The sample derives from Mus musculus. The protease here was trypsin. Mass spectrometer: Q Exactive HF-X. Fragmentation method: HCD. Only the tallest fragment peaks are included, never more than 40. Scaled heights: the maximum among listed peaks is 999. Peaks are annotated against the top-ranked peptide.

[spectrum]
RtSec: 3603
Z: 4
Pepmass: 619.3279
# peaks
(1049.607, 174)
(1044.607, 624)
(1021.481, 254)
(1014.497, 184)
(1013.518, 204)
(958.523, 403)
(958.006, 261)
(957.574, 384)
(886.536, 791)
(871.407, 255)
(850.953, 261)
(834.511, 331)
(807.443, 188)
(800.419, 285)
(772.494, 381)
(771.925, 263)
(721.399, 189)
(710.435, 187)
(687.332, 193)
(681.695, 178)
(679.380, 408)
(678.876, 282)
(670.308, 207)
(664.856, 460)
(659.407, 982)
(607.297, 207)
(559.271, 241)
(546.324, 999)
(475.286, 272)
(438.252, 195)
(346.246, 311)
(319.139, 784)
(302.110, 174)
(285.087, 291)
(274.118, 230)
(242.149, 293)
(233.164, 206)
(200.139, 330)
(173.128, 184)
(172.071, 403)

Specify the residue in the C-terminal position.
Lysine (K).

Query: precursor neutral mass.
2473.282 Da [(m/z − 1.00728) × 4].

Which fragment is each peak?
ion	m/z
y3	346.246
y4	475.286
y5	546.324
y6	659.407
y7	772.494
y8	886.536
y9	957.574
y10	1044.607
y13^2+	678.876
y18^2+	958.006
y19^3+	681.695
b2	172.071
b3	319.139
y19-NH3^2+	1013.518
b3-NH3	302.110
AK internal	200.139
IQ internal	242.149
y13^2+ 13C	679.380

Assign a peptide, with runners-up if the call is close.
NGFIQSLKDDPSQSANLLAEAKK
Certainty: high, 99%

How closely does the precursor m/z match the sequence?
The error is +0.5 ppm, given a calculated m/z of 619.3276.

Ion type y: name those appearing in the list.
y3, y4, y5, y6, y7, y8, y9, y10, y13, y18 and y19.

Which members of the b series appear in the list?
b2 and b3.

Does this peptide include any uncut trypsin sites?
Missed cleavages: 2; C-terminal to K8 and K22.